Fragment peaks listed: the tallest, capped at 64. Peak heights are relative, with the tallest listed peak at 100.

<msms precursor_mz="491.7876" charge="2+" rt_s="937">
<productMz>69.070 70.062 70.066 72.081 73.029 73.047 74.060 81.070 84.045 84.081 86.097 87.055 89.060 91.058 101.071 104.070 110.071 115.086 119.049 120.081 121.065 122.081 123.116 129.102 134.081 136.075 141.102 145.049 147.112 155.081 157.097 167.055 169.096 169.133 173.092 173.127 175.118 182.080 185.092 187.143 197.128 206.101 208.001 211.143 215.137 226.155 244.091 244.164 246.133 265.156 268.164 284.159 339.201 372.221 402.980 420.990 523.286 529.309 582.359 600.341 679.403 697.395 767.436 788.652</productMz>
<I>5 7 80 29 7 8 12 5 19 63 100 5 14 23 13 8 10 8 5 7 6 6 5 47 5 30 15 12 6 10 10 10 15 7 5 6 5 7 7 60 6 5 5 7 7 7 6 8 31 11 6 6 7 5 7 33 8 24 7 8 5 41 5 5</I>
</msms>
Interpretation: VSVPAKPER
Confidence in the match: 0.95
Alternatives: n/a
Modifications: none | Elemental formula: C43H75N13O13 | Mass error: -0.1 ppm | Intensity explained: 34% | Cleavages seen: 6 of 8 | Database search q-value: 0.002 | Protein: Zinc finger CCCH domain-containing protein 14 (ZC3H14, Q6PJT7) | Residues: 332-340
Annotated peaks: P immonium (70.066), V immonium (72.081), E-H2O immonium (84.045), K-NH3 immonium (84.081), b2-H2O (169.096), y1 (175.118), y4++ (265.156), b3-H2O (268.164), SVP internal (284.159), PAKPE internal (523.286), y4 (529.309), b6 (582.359), y5 (600.341), b7 (679.403), y6 (697.395)

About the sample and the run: Organism(s): Homo sapiens. Sample details: material: kidney tumour tissue; clinical group: renal cell carcinoma; extract: HLA class I immunopeptides (W6/32 immunoprecipitation); fraction: 11. A protease was not used on the sample before the peptides were measured. What were the spectra measured on? Q Exactive HF.